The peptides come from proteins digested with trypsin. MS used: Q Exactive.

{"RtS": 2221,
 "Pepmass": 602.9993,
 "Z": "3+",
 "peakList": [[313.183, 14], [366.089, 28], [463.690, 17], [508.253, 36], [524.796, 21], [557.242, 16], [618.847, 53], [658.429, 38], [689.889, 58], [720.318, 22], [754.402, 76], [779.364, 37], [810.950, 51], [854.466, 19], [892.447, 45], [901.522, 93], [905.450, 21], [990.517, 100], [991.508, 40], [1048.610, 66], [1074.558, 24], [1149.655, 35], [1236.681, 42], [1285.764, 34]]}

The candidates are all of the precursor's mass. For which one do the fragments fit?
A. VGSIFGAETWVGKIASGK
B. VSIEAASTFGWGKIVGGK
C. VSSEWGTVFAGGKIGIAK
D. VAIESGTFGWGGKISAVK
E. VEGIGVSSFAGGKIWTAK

It's B: VSIEAASTFGWGKIVGGK. The matched b and y ions number 1 for A, 11 for B, 2 for C, 2 for D and 1 for E.

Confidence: 99%
Ion assignments: y7 at 658.43, y9 at 901.52, y10 at 1048.61, y10^2 at 524.80, y11 at 1149.66, y12 at 1236.68, y12^2 at 618.85, y14^2 at 689.89, y15^2 at 754.40, y16^2 at 810.95, y17^2 at 854.47